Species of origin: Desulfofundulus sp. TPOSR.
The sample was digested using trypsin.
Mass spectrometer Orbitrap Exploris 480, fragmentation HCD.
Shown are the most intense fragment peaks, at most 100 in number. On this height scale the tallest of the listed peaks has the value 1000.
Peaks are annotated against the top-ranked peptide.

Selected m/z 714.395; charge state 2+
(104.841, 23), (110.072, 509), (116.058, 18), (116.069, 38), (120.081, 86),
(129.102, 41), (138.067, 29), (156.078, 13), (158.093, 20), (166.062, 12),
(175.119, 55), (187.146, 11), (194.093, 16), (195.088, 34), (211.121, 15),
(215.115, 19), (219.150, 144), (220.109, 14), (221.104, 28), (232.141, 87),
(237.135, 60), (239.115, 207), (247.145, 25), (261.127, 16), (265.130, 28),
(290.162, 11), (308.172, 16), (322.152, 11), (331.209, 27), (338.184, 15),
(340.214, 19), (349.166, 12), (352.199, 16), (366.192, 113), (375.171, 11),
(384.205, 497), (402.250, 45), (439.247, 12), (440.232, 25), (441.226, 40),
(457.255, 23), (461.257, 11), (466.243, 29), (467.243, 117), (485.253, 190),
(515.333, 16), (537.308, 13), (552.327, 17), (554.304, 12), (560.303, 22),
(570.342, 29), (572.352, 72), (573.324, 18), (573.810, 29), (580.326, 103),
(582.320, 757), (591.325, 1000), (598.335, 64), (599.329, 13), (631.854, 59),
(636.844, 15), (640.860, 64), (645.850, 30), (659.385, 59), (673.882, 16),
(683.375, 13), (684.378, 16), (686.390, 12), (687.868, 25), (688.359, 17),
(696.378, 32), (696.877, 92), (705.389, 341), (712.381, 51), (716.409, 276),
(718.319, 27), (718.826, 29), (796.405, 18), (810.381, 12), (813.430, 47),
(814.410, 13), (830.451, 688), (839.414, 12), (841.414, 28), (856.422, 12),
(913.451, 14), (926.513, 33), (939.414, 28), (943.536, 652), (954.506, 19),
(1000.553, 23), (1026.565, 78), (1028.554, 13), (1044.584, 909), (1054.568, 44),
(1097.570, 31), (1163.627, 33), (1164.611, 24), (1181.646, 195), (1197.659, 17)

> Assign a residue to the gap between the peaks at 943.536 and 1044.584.
The match is threonine (T): gap 101.048, residue mass 101.048.

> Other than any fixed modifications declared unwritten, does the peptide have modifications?
Negative.

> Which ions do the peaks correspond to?
175.119 y1, 232.141 y2, 331.209 y3, 402.250 y4, 515.333 y5, 572.352 y6, 659.385 y7, 716.409 y8, 830.451 y9, 943.536 y10, 1044.584 y11, 1181.646 y12, 591.325 y12^2+, 640.860 y13^2+, 247.145 b2, 384.205 b3, 485.253 b4, 598.335 b5, 712.381 b6, 913.451 b9, 1097.570 b11, 158.093 y1-17, 215.115 y2-17, 813.430 y9-17, 926.513 y10-17, 1026.565 y11-18, 1163.627 y12-18, 1164.611 y12-17, 582.320 y12-18^2+, 631.854 y13-18^2+, 366.192 b3-18, 467.243 b4-18, 580.326 b5-18, 839.414 b8-17, 219.150 a2, 457.255 a4, 570.342 a5, 705.389 parent-18^2+, 211.121 HT-28 internal, 221.104 HT-18 internal, 237.135 VH internal, 239.115 HT internal, 338.184 VHT internal, 352.199 HTL internal, 466.243 HTLN internal, 110.072 immonium H, 120.081 immonium F

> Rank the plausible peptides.
  FVHTLNGSGLAVGR, secure, 99%

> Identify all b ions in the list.
b2, b3, b4, b5, b6, b9 and b11.

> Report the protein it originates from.
Serine--tRNA ligase (serS, A0A6N7ISI9, Desulfofundulus thermobenzoicus), residues 376 to 389; the same sequence is also encoded elsewhere (other genes: 1).

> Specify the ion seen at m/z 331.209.
The ion y3 gives the peak at m/z 331.209; it corresponds to the last 3 residues (VGR), charge 1+.